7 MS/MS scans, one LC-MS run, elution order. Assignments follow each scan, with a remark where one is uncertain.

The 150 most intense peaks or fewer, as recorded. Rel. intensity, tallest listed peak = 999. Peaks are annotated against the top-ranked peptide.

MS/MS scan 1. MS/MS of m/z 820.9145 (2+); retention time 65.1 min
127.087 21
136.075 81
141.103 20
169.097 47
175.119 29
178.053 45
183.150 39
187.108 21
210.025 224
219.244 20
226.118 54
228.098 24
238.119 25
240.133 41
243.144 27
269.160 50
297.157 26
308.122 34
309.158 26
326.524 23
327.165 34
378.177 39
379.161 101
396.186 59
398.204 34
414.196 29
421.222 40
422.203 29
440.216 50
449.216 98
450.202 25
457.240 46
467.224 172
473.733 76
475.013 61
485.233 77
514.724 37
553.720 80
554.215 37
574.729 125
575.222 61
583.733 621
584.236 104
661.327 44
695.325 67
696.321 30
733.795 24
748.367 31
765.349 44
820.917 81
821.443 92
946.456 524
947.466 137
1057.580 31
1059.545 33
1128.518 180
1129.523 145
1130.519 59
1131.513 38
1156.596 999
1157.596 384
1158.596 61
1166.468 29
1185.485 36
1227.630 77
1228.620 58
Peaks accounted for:
- 141.10: int. PA-28
- 169.10: int. PA
- 175.12: y1
- 226.12: int. GPA
- 228.10: b3-18
- 240.13: int. PAA
- 297.16: int. GPAA
- 327.17: int. TGPA
- 396.19: b5-18
- 414.20: b5
- 457.24: a6
- 467.22: b6-18
- 473.73: y10^2
- 485.23: b6
- 661.33: y7
- 748.37: y8
- 820.92: prec^2
- 946.46: y10
- 947.47: y10 M+1
- 1059.55: y11
- 1156.60: y12
- 1157.60: y12 M+1
- 1158.60: y12 M+2
- 1227.63: y13
Rank 1: STGPAAPIPTSPSTSGGR, 90%

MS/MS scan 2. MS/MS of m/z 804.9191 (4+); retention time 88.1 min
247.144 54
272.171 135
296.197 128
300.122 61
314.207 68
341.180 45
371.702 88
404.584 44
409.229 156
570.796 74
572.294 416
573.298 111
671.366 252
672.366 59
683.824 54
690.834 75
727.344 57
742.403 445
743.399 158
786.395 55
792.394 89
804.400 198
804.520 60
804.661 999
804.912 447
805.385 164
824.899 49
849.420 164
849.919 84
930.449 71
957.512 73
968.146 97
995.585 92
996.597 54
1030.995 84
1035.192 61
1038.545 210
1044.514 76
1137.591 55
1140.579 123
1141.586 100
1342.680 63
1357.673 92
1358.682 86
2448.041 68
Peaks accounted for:
- 272.17: y2
- 296.20: b3-18
- 314.21: b3
- 371.70: y6^2
- 409.23: y3
- 570.80: y10^2
- 572.29: y4
- 573.30: y4 M+1
- 671.37: y5
- 672.37: y5 M+1
- 742.40: y6
- 743.40: y6 M+1
- 995.59: b9
- 1137.59: b10-18
- 1140.58: y10
- 1141.59: y10 M+1
- 1342.68: y12
- 1357.67: b12
- 1358.68: b12 M+1
Rank 1: LSILTRPVDC(+57.02)SDC(+57.02)KVKTTPSDVAVYHPR picked at isotope +2, 90%

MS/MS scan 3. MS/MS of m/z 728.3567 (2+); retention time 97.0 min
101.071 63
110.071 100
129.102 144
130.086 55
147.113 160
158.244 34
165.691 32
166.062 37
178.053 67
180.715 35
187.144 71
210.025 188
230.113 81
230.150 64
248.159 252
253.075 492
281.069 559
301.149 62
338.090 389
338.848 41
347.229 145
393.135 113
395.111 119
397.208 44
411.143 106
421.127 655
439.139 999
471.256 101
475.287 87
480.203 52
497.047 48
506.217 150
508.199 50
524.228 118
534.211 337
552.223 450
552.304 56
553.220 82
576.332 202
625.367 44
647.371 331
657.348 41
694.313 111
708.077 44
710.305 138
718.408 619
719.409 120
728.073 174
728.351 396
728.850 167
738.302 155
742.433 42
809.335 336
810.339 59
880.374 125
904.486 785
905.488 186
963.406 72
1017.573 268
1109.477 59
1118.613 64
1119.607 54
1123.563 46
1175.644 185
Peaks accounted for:
- 101.07: immonium Q
- 110.07: immonium H
- 129.10: y1-18
- 130.09: y1-17
- 147.11: y1
- 230.11: int. TQ
- 230.15: y2-18
- 248.16: y2
- 253.08: a2
- 281.07: b2
- 301.15: int. ATQ
- 338.09: b3
- 347.23: y3
- 411.14: a4
- 421.13: b4-18
- 439.14: b4
- 475.29: y4
- 524.23: a5
- 534.21: b5-18
- 552.22: b5
- 576.33: y5
- 647.37: y6
- 710.31: a6
- 718.41: y7
- 719.41: y7 M+1
- 728.35: prec^2
- 728.85: prec^2 M+1
- 738.30: b6
- 809.34: b7
- 810.34: b7 M+1
- 880.37: b8
- 904.49: y8
- 905.49: y8 M+1
- 963.41: b9-18
- 1017.57: y9
- 1109.48: b10
- 1118.61: y10
- 1119.61: y10 M+1
- 1175.64: y11
Rank 1: C(+39.99)HGTLWAATQVTK, 75% / something else, 25%

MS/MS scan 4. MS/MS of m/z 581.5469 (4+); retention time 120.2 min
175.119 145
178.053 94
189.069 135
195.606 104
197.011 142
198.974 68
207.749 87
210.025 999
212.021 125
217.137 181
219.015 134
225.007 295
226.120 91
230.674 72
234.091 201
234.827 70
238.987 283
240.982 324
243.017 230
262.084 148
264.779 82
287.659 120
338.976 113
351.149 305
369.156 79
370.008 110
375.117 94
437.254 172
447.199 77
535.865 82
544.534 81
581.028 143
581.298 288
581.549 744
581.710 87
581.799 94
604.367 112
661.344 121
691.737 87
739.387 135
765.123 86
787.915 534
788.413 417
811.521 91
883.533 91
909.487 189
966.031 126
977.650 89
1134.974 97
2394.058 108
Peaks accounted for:
- 175.12: y1
- 234.09: a2
- 262.08: b2
- 287.66: y4^2
- 375.12: b3-18
- 437.25: y3
- 581.30: prec^4
- 581.55: prec^4 M+1
- 581.80: prec^4 M+2
- 661.34: y5
- 739.39: y11^2
- 787.92: y12^2
- 788.41: y12^2 M+1
Rank 1: C(+57.02)TMLNKPWDRFLVSHYVR picked at isotope +1, 80% / C(+57.02)TMLN(+0.98)KPWDRFLVSHYVR, 5%

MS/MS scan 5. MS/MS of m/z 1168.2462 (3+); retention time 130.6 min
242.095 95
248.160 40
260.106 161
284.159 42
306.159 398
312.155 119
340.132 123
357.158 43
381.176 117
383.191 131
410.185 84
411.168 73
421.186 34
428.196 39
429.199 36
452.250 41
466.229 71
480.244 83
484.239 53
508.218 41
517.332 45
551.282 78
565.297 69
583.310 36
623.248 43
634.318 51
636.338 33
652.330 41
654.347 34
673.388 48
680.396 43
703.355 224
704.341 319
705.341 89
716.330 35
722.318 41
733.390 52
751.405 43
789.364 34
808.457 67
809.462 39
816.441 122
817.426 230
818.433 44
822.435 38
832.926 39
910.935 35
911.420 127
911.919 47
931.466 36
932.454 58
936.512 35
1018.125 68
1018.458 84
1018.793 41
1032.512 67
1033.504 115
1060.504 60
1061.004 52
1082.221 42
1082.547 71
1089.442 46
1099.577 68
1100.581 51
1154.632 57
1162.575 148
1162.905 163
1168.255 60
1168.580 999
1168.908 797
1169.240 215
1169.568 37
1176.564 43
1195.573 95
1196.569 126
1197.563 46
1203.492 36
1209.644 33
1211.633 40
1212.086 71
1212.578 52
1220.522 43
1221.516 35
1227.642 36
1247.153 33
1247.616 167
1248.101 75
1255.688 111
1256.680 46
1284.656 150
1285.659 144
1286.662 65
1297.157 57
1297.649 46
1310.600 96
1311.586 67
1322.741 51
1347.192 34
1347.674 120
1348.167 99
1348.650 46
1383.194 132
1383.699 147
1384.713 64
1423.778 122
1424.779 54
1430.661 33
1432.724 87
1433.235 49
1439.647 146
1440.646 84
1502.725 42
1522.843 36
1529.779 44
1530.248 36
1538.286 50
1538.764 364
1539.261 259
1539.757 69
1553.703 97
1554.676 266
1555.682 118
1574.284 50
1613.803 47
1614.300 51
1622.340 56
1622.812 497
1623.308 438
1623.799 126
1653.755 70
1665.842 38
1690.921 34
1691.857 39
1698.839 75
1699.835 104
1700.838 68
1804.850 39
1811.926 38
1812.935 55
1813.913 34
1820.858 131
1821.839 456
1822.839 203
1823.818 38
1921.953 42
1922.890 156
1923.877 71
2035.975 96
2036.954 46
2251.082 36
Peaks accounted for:
- 242.10: b2-18
- 260.11: b2
- 284.16: int. PVS
- 306.16: y2
- 312.16: int. PDV
- 340.13: b3-17
- 357.16: b3
- 381.18: int. PAPD
- 383.19: int. APDV
- 410.19: b4-18
- 411.17: b4-17
- 421.19: y3
- 428.20: b4
- 480.24: int. PAPDV
- 484.24: int. PDVAT
- 508.22: y4
- 551.28: int. PAPDVA
- 583.31: int. PDVATV
- 623.25: b6-17
- 704.34: y6
- 705.34: y6 M+1
- 722.32: b7-17
- 817.43: y7
- 818.43: y7 M+1
- 832.93: b17-18^2
- 910.94: y16^2
- 911.42: b9
- 932.45: y8
- 1033.50: y9
- 1162.58: prec-17^3
- 1162.91: prec-17^3 M+1
- 1168.26: prec^3
- 1196.57: y10
- 1197.56: y10 M+1
- 1310.60: y11
- 1347.19: y25^2
- 1439.65: y12
- 1440.65: y12 M+1
- 1529.78: y29-17^2
- 1538.29: y29^2
- 1553.70: y13
- 1613.80: y31-17^2
- 1614.30: y31-17^2 M+1
- 1622.34: y31^2
- 1665.84: b17-17
- 1820.86: y16
Rank 1: QMPAPDVATVAATSKLTPAVNENYTDIPVSN(+0.98)MR, 90%

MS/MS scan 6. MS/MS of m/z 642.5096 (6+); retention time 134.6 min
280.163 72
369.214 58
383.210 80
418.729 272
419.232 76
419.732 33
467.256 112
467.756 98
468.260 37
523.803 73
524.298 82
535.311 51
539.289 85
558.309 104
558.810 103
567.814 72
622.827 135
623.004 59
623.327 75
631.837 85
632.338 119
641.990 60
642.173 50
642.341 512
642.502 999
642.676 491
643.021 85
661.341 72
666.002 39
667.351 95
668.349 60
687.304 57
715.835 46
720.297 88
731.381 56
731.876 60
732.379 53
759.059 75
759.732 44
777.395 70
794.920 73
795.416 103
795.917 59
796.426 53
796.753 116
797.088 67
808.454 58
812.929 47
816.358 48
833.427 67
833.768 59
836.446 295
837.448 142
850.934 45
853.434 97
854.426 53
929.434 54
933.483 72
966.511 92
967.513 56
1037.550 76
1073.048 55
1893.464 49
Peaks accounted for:
- 369.21: int. APLS
- 383.21: b6^2
- 418.73: b7^2
- 419.23: b7^2 M+1
- 419.73: b7^2 M+2
- 467.26: b8^2
- 467.76: b8^2 M+1
- 468.26: b8^2 M+2
- 523.80: b9^2
- 539.29: y5
- 558.31: b10-18^2
- 558.81: b10-18^2 M+1
- 622.83: b11-18^2
- 623.33: y33^6
- 631.84: b11^2
- 632.34: b11^2 M+1
- 642.17: prec^6
- 642.34: prec^6 M+1
- 661.34: y11^2
- 667.35: y6
- 668.35: y6 M+1
- 731.38: b13^2
- 731.88: b13^2 M+1
- 732.38: b13^2 M+2
- 794.92: y14^2
- 795.42: y14^2 M+1
- 795.92: y14^2 M+2
- 796.43: y14^2 M+3
- 808.45: a7
- 836.45: b7
- 837.45: b7 M+1
- 850.93: y15-17^2
- 853.43: y7
- 966.51: y8
- 967.51: y8 M+1
- 1037.55: y9
Rank 1: LHRPNFAPLSEAQIEEGLKEPGLFHALWQASHPK picked at isotope +2, 90%

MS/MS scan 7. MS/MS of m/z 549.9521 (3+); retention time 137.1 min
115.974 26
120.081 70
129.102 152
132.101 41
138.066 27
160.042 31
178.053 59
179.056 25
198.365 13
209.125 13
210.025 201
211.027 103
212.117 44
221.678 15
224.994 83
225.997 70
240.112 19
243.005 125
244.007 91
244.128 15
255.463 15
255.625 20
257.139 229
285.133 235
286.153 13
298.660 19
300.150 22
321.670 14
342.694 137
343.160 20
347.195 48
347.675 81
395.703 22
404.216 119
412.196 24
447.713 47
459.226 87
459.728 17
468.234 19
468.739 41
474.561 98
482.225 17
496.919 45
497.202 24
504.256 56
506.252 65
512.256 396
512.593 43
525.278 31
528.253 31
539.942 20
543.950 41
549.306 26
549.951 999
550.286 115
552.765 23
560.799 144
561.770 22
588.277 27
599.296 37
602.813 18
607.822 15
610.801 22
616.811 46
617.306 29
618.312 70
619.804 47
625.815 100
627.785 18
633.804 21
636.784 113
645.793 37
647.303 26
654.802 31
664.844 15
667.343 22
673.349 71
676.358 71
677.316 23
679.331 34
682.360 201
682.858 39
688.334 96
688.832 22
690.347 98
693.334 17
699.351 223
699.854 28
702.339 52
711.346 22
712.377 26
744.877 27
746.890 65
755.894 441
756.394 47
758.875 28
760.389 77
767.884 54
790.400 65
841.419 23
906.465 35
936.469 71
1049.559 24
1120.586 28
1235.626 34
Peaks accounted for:
- 120.08: immonium F
- 132.10: y1
- 255.63: b4-18^2
- 257.14: a2
- 285.13: b2
- 300.15: b5^2
- 497.20: b8^2
- 528.25: b4
- 543.95: prec-18^3
- 549.95: prec^3
- 550.29: prec^3 M+1
- 599.30: b5
- 636.78: b11-18^2
- 645.79: b11^2
- 673.35: y12-18^2
- 682.36: y12^2
- 682.86: y12^2 M+1
- 693.33: b12-18^2
- 702.34: b12^2
- 712.38: b6
- 746.89: y13-18^2
- 755.89: y13^2
- 756.39: y13^2 M+1
- 758.88: b13^2
- 936.47: y8
- 1049.56: y9
- 1120.59: y10
- 1235.63: y11
Rank 1: HFKDAIENPLSLLL with a calcium ion in place of two protons (+37.947 Da) (unlocalised), 90%

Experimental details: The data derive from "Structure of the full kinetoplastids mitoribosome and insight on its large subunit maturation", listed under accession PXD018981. Species listed for the study: Leishmania tarentolae and Trypanosoma cruzi cruzi. Cryo-EM study of mitoribosomes purified from the kinetoplastid parasites Leishmania tarentolae and Trypanosoma cruzi. Proteomics of the purified mitoribosome samples identifies their protein composition. The two species are analysed separately, without a treatment comparison. Protease: trypsin. Instrument used: Q Exactive.